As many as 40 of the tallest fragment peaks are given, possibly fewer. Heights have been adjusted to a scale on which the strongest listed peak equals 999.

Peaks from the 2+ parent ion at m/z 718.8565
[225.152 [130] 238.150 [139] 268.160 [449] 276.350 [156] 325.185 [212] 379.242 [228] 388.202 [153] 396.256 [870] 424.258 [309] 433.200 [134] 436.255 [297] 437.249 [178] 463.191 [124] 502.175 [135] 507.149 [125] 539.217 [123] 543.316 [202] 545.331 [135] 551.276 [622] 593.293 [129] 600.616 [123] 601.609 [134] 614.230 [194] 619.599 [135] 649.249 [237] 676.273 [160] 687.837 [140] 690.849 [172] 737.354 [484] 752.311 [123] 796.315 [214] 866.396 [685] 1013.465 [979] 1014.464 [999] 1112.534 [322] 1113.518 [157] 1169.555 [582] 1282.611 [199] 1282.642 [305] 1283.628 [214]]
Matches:
1. GPLGVFEWDAFAK: tentative, 50%
2. GPIGVFEWDAFAK: tentative, 50%
Annotated peaks for the leading candidate:
[225.152 [130](?) 238.150 [139](?) 268.160 [449](b3) 276.350 [156](?) 325.185 [212](b4) 379.242 [228](?) 388.202 [153](?) 396.256 [870](a5) 424.258 [309](b5) 433.200 [134](?) 436.255 [297](y4) 437.249 [178](?) 463.191 [124](int FEW) 502.175 [135](?) 507.149 [125](?) 539.217 [123](?) 543.316 [202](?) 545.331 [135](?) 551.276 [622](y5) 593.293 [129](?) 600.616 [123](?) 601.609 [134](?) 614.230 [194](?) 619.599 [135](?) 649.249 [237](?) 676.273 [160](?) 687.837 [140](?) 690.849 [172](?) 737.354 [484](y6) 752.311 [123](?) 796.315 [214](?) 866.396 [685](y7) 1013.465 [979](y8) 1014.464 [999](y8 13C) 1112.534 [322](y9) 1113.518 [157](?) 1169.555 [582](y10) 1282.611 [199](?) 1282.642 [305](y11) 1283.628 [214](?)]

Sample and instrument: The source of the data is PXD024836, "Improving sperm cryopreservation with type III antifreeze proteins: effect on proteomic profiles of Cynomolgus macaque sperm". Experimental condition: organism: Macaca fascicularis; material: sperm. The protease used was trypsin. Mass spectrometer used: timsTOF Pro.